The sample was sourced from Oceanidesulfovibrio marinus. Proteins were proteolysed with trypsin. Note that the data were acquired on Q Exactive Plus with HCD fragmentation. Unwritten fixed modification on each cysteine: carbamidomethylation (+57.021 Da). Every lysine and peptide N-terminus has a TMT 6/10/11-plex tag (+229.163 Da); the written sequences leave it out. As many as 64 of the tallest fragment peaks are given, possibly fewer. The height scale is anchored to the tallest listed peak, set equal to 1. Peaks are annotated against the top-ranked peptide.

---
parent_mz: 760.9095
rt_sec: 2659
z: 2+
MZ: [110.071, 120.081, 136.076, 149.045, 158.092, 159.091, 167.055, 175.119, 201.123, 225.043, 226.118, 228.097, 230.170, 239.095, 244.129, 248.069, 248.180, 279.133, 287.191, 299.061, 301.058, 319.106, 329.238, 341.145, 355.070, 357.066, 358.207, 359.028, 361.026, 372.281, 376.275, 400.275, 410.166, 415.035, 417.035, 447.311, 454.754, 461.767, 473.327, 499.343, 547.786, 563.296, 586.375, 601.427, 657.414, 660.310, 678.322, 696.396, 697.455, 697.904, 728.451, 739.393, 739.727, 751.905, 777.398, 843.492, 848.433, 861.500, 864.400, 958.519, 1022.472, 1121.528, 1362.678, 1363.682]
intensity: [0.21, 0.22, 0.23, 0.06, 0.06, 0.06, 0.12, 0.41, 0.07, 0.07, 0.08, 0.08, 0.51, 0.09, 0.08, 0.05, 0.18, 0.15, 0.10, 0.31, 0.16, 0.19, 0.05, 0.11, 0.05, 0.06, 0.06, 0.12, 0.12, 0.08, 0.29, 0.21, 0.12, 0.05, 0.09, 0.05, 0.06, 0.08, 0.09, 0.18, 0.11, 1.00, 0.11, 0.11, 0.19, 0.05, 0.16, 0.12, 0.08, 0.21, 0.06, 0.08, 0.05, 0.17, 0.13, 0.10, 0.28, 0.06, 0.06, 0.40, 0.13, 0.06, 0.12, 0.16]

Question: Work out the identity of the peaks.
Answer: 175.12 y1 +R; 563.30 y5; 678.32 y6 +N[Deamidated]; 864.40 y7 +W; 1022.47 y9 +SA; 287.19 b1 +G; 400.28 b2 +L; 499.34 b3 +V; 586.38 b4 +S; 657.41 b5 +A; 843.49 b6 +W; 958.52 b7 +N[Deamidated]; 158.09 y1-NH3; 358.21 y3-NH3; 660.31 y6-H2O; 372.28 a2; 751.91 parent-H2O++; 159.09 imm W; 230.17 whole tag

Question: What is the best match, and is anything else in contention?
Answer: GLVSAWN[Deamidated]GMSLR 99%

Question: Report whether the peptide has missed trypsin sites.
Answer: Missed cleavages: none.

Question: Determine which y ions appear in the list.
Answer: y1, y5, y6, y7 and y9.